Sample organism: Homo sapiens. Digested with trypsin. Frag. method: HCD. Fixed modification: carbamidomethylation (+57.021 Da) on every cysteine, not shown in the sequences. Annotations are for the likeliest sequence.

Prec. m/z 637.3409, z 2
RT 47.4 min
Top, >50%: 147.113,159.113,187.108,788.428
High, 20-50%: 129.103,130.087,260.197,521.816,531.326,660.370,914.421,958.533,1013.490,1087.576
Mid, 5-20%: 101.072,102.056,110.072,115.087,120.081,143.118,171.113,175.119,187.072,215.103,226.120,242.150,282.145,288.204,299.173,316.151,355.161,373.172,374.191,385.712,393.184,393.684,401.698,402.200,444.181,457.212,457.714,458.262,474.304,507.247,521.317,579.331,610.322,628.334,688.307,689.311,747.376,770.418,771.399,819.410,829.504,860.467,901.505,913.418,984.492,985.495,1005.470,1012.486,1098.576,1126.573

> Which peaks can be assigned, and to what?
y1 175.119, y2 288.204, y4 474.304, y5 531.326, y6 660.370, y7 788.428, y8 901.505, y9 958.533, y10 1087.576, b2 187.108, b3 316.151, b4 373.172, y7-H2O 770.418, y7-NH3 771.399, y7-H2O(2+) 385.712, b4-H2O 355.161, a2 159.113, precursor-H2O(2+) 628.334, int. GL-CO 143.118, int. GL 171.113, int. EG 187.072, int. LQ 242.150, int. GLQ 299.173, immonium Q 101.072, immonium E 102.056

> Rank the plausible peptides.
SVEGLQEGSVLR (99%)

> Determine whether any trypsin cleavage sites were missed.
Missed sites: 0.